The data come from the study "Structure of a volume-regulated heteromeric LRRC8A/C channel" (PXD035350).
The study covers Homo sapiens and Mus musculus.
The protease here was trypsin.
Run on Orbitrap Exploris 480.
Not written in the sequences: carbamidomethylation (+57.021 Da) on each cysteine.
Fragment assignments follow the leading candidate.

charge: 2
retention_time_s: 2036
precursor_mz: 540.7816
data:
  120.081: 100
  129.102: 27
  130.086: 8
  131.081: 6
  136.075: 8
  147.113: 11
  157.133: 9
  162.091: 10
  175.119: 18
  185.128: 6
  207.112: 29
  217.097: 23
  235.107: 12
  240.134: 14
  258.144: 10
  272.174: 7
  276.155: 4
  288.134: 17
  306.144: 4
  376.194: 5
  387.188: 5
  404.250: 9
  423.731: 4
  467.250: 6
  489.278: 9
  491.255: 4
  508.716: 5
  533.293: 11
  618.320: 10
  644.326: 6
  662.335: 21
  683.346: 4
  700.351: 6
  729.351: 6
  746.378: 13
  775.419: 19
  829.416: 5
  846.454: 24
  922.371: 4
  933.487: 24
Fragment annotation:
147.113	y1
276.155	y2
404.250	y3
533.293	y4
662.335	y5
775.419	y6
846.454	y7
423.731	y7^2
933.487	y8
467.250	y8^2
235.107	b2
306.144	b3
129.102	y1-H2O
130.086	y1-NH3
258.144	y2-H2O
644.326	y5-H2O
217.097	b2-H2O
288.134	b3-H2O
207.112	a2
157.133	int. AL-CO
185.128	int. AL
387.188	int. EEK
120.081	imm. F
Sequence: FSALEEKEK
P(correct): 0.99
Chemical formula: C48H77N11O17; Error: -1.1 ppm; Protein's organism: Homo sapiens; Precursor neutral mass: 1079.549 Da; Stretches of unproven order: none